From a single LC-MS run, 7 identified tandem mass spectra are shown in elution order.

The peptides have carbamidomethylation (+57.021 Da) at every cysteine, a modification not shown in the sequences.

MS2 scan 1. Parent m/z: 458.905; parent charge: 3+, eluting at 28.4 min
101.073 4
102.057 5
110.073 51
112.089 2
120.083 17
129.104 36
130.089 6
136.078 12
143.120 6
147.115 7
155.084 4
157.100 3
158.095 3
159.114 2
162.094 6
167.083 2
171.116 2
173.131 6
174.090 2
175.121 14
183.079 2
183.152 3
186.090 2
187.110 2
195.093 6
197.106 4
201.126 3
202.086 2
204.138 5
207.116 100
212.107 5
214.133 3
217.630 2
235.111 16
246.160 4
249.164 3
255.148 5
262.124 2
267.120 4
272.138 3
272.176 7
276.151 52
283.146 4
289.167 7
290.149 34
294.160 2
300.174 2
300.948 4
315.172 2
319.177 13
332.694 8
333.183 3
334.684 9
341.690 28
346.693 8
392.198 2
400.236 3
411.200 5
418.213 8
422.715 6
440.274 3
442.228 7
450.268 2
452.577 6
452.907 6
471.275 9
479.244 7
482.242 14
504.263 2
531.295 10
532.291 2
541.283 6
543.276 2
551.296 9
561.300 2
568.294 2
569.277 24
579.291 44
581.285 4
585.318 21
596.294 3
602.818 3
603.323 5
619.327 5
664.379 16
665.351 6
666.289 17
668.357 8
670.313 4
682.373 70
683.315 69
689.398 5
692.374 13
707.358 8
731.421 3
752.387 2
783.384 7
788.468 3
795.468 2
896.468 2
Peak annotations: 175.121 y1 | 289.167 y2 | 418.213 y3 | 531.295 y4 | 668.357 y5 | 334.684 y5++ | 783.384 y6 | 392.198 y6++ | 896.468 y7 | 541.283 y9++ | 619.327 y11++ | 195.093 b2 | 294.160 b3 | 479.244 b5 | 707.358 b7 | 422.715 b8++ | 158.095 y1-NH3 | 272.138 y2-NH3 | 504.263 y8-NH3++ | 276.151 b3-H2O | 452.907 p-H2O+++ | 101.073 imm Q | 102.057 imm E | 110.073 imm H | 112.089 imm R-NH3
Match: HGVGQIDHIENR (probable)
From protein: Argininosuccinate synthase (argG, A0A1D2L779)
Location: 250-261
Neutral mass: 1373.693 Da

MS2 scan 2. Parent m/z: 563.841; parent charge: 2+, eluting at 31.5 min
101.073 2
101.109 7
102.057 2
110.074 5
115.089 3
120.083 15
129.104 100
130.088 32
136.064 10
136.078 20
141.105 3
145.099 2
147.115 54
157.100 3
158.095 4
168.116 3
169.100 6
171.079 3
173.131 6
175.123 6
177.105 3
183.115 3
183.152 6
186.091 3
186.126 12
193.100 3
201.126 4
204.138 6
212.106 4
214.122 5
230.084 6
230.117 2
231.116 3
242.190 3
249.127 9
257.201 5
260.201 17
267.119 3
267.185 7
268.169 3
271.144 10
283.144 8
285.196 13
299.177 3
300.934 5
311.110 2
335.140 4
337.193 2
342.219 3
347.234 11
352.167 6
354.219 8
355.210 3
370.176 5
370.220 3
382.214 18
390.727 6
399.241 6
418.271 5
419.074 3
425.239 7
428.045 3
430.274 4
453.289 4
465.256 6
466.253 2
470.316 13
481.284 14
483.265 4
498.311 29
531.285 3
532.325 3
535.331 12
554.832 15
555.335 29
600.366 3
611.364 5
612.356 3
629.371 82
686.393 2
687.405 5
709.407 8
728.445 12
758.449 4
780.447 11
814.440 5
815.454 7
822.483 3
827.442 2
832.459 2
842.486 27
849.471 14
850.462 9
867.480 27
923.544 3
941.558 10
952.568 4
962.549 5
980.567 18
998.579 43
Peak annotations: 147.115 y1 | 260.201 y2 | 347.234 y3 | 418.271 y4 | 629.371 y6 | 728.445 y7 | 842.486 y8 | 941.558 y9 | 998.579 y10 | 186.126 b2 | 285.196 b3 | 399.241 b4 | 498.311 b5 | 709.407 b7 | 355.210 b7++ | 780.447 b8 | 390.727 b8++ | 867.480 b9 | 980.567 b10 | 129.104 y1-H2O | 130.088 y1-NH3 | 242.190 y2-H2O | 611.364 y6-H2O | 923.544 y9-H2O | 168.116 b2-H2O | 169.100 b2-NH3 | 267.185 b3-H2O | 268.169 b3-NH3 | 382.214 b4-NH3 | 481.284 b5-NH3 | 849.471 b9-H2O | 850.462 b9-NH3 | 425.239 b9-H2O++ | 962.549 b10-H2O | 101.109 a1 | 257.201 a3 | 470.316 a5 | 952.568 a10 | 554.832 p-H2O++ | 157.100 internal GV | 158.095 internal NA-CO | 173.131 internal SI-CO | 183.115 internal SI-H2O | 186.091 internal NA | 201.126 internal SI | 212.106 internal PN | 214.122 internal VN | 271.144 internal GVN | 283.144 internal PNA | 370.176 internal PNAS | 483.265 internal PNASI
Match: KGVNVPNASIK (secure)
From protein: Pyruvate kinase (pyk, A0A1D2LXA8)
Location: 157-167
Neutral mass: 1125.667 Da

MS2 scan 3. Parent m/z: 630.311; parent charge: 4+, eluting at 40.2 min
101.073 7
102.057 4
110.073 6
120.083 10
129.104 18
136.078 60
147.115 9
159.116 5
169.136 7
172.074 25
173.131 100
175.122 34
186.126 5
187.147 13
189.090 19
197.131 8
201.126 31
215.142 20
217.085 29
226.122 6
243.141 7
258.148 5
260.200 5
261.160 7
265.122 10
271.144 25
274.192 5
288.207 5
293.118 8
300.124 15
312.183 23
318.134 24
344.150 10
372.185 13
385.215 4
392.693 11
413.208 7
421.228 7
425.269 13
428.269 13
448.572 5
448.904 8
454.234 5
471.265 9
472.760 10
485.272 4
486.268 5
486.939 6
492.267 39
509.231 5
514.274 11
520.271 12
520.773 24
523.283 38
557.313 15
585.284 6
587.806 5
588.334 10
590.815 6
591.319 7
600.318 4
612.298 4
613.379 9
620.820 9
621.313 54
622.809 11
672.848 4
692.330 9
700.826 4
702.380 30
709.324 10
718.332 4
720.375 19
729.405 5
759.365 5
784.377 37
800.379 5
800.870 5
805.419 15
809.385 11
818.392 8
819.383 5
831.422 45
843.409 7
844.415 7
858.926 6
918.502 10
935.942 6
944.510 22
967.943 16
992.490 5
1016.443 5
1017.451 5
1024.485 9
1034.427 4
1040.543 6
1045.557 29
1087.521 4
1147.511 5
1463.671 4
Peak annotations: 175.122 y1 | 274.192 y2 | 421.228 y3 | 492.267 y4 | 621.313 y5 | 784.377 y6 | 392.693 y6++ | 1463.671 y13 | 800.870 y14++ | 967.943 y17++ | 1024.485 y18++ | 201.126 b2 | 258.148 b3 | 471.265 b5 | 818.392 b16++ | 428.269 y4-CH4SO | 557.313 y5-CH4SO | 720.375 y6-CH4SO | 935.942 y17-CH4SO++ | 992.490 y18-CH4SO++ | 454.234 b5-NH3 | 809.385 b16-H2O++ | 858.926 b17-H2O++ | 173.131 a2 | 271.144 internal VGN | 372.185 internal HPH | 102.057 imm E | 110.073 imm H | 136.078 imm Y
Match: TVGNVIGNYHPHGDSSVYEAM(ox)VR (secure)
Neutral mass: 2517.215 Da

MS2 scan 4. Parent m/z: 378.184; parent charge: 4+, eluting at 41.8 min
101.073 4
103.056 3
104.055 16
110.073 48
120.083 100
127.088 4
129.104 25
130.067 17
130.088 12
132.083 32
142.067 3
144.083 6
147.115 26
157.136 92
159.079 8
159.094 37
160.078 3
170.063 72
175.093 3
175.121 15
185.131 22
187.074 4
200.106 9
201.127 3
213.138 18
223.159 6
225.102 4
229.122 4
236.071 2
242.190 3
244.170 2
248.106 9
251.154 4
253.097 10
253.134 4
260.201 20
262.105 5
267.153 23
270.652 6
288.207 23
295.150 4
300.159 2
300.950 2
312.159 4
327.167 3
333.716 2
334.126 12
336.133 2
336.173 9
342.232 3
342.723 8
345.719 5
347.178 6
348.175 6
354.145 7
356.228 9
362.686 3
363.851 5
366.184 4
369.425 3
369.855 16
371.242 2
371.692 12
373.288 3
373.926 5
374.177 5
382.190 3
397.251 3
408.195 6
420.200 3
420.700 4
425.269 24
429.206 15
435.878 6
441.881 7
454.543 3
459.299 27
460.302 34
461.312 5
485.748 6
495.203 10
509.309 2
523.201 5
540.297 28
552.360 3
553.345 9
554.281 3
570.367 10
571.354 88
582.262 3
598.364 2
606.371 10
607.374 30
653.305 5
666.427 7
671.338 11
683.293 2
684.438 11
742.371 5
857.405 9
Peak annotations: 175.121 y1 | 288.207 y2 | 425.269 y3 | 213.138 y3++ | 540.297 y4 | 270.652 y4++ | 671.338 y5 | 336.173 y5++ | 742.371 y6 | 371.692 y6++ | 857.405 y7 | 429.206 y7++ | 485.748 y8++ | 554.281 y9++ | 369.855 y9+++ | 408.195 y10+++ | 441.881 y11+++ | 327.167 y5-H2O++ | 362.686 y6-H2O++ | 420.200 y7-H2O++ | 373.926 p-NH3++++ | 300.159 internal IDA | 336.133 internal TDH-H2O | 354.145 internal TDH | 366.184 internal DHI | 104.055 imm M | 110.073 imm H | 159.094 imm W | 374.177 p-NH3++++ M+1
Match: WTDHIDAMDHLR (secure)
From protein: Protein translocase subunit SecA (secA, A0A2X0R1Y7)
Location: 722-733
Neutral mass: 1508.707 Da

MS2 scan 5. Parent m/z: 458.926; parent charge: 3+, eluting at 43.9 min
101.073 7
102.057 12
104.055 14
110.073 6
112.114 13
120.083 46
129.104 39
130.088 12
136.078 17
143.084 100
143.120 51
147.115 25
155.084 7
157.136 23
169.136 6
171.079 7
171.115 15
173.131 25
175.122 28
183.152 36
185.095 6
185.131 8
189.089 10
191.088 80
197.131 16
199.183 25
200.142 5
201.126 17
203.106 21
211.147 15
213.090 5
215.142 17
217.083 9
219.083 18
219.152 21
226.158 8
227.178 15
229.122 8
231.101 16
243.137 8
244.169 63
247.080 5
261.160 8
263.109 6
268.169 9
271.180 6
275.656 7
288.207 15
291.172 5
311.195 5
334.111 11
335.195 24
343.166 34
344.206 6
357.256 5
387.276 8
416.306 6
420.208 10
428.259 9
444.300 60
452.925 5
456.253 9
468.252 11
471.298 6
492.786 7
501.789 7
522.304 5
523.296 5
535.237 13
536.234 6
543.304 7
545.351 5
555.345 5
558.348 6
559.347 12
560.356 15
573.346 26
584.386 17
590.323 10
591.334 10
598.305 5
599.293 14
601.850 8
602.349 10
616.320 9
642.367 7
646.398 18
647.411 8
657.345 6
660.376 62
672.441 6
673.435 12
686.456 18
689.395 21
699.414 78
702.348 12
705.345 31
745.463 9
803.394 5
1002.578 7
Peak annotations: 175.122 y1 | 288.207 y2 | 387.276 y3 | 444.300 y4 | 573.346 y5 | 660.376 y6 | 616.320 b5 | 271.180 y2-NH3 | 642.367 y6-H2O | 468.252 b4-NH3 | 598.305 b5-H2O | 599.293 b5-NH3 | 101.073 a1 | 452.925 p-H2O+++ | 102.057 imm E | 104.055 imm M
Match: QLKDMVSEGVLR (secure)
From protein: Putative transcriptional regulator (MarR family) (BTBSAS_280001, A0A1D2LNV3)
Location: 73-84
Neutral mass: 1373.756 Da

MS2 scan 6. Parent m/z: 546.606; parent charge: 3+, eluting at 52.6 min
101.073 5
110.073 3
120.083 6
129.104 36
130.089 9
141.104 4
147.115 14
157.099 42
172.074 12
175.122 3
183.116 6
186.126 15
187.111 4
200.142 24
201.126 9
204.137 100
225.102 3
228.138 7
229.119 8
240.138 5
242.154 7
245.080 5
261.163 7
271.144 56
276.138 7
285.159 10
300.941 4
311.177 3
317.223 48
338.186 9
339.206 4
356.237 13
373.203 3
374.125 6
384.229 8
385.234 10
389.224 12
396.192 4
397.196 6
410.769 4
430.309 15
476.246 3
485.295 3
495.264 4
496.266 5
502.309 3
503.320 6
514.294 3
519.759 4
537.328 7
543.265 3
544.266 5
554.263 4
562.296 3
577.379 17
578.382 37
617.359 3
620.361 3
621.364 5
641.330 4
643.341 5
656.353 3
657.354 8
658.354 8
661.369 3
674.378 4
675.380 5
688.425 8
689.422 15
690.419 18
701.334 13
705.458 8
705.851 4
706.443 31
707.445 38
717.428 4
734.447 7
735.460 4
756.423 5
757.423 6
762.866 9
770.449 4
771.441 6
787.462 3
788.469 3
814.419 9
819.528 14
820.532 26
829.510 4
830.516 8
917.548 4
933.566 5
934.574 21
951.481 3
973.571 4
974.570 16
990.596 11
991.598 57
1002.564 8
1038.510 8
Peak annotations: 175.122 y1 | 338.186 y2 | 554.263 y4 | 701.334 y5 | 814.419 y6 | 951.481 y7 | 476.246 y7++ | 1038.510 y8 | 519.759 y8++ | 762.866 y12++ | 229.119 b2 | 201.126 a2 | 110.073 imm H | 120.083 imm F
Match: IDEEISHIFSEYR (probable)
Neutral mass: 1636.796 Da

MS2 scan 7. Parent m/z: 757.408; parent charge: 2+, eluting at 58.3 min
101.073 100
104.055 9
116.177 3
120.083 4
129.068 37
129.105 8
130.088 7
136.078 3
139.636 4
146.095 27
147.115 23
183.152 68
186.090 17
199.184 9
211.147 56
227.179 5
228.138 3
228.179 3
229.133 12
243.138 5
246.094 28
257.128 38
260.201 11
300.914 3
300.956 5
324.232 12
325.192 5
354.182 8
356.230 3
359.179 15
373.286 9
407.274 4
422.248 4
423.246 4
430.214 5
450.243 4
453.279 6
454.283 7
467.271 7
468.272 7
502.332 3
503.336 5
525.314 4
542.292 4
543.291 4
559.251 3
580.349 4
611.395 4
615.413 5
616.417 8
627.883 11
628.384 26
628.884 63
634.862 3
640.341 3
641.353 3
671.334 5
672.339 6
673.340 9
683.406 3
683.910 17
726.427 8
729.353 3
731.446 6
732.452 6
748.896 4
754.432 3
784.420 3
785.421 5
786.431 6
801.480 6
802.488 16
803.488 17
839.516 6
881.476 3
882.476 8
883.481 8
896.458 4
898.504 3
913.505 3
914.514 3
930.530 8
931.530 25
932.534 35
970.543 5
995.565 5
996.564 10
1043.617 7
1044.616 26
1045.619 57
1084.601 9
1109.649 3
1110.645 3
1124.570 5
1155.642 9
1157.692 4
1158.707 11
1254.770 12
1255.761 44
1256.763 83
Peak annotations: 147.115 y1 | 260.201 y2 | 373.286 y3 | 611.395 y5 | 726.427 y6 | 839.516 y7 | 970.543 y8 | 1084.601 y9 | 1155.642 y10 | 634.862 y11++ | 246.094 b2 | 359.179 b3 | 430.214 b4 | 129.105 y1-H2O | 130.088 y1-NH3 | 748.896 p-NH3++ | 104.055 imm M
Match: MNLANMIDHTLLK (probable)
From protein: Deoxyribose-phosphate aldolase (deoC, A0A1D2K9D2)
Location: 1-13
Neutral mass: 1512.801 Da

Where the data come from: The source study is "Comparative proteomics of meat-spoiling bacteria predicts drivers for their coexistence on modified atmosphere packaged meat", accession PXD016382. Conditions of this sample: material: bacterial cells; medium: meat simulation medium; time: exponential growth phase. Digestion was done with trypsin. Instrument and fragmentation method: Q Exactive HF-X, HCD.